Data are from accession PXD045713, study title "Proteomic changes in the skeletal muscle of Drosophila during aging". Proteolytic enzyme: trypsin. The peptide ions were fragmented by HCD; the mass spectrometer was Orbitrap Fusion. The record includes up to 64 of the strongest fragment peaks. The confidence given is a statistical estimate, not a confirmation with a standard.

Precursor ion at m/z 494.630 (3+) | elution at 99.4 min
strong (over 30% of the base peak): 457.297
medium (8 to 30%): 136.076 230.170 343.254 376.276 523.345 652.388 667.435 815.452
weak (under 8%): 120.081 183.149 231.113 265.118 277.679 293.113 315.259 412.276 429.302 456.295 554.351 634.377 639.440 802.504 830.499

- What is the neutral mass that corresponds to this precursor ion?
  A neutral mass of 1480.868 Da follows from (m/z − 1.00728) × 3.

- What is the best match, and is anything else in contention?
  1. [TMT6plex]-LNPLYEFK[TMT6plex] 99%

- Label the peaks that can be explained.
  b2+ 457.30 | y2+ 523.35 | y1+ 376.28 | imm. Y 136.08 | y4+ 815.45 | b4+ 667.44 | y3+ 652.39 | tag ion 230.17 | b1+ 343.25 | a4+ 639.44 | b3+ 554.35 | a2+ 429.30 | imm. F 120.08 | y3-H2O+ 634.38 | int YE-CO 265.12 | a1+ 315.26 | b5+ 830.50 | int YE 293.11 | a5+ 802.50

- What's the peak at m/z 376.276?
  The m/z 376.276 peak is y1+, meaning the last residue (K), charge 1+.

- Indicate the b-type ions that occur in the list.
  b1, b2, b3, b4 and b5.

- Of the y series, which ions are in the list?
  y1, y2, y3 and y4.

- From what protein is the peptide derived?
  RE20510p (tmn, Q8I0D4), residues 884 to 891; number of other genes with the same peptide: 1.